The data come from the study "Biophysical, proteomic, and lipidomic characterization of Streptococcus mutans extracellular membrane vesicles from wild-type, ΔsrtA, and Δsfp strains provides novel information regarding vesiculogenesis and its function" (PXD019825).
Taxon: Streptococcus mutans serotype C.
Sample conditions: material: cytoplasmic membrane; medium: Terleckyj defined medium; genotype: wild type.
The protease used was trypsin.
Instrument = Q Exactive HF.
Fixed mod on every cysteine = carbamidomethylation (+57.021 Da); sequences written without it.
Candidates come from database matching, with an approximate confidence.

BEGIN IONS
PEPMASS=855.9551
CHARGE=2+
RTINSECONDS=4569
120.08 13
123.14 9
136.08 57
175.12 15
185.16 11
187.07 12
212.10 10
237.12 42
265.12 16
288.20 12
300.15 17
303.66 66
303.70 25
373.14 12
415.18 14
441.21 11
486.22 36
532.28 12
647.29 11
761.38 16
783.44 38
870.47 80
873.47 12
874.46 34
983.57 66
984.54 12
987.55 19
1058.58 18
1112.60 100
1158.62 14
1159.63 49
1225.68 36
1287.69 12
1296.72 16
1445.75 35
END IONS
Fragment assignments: 175.12 y1; 288.20 y2; 783.44 y7; 870.47 y8; 983.57 y9; 1112.60 y10; 1225.68 y11; 1296.72 y12; 187.07 b2; 300.15 b3; 415.18 b4; 486.22 b5
Rank 1: ADIDALELSGSTHLLR
Conf.: almost certain, 99%
Elemental formula: C73H123N21O26 | Matched intensity: 46% | Backbone bonds with an ion: 10 of 15 | Source protein: Homoserine kinase (thrB, Q8DUG4) | Organism: Streptococcus mutans | Observed mass: 1709.896 Da | Stretches of unproven order: A1-D2, G10-L14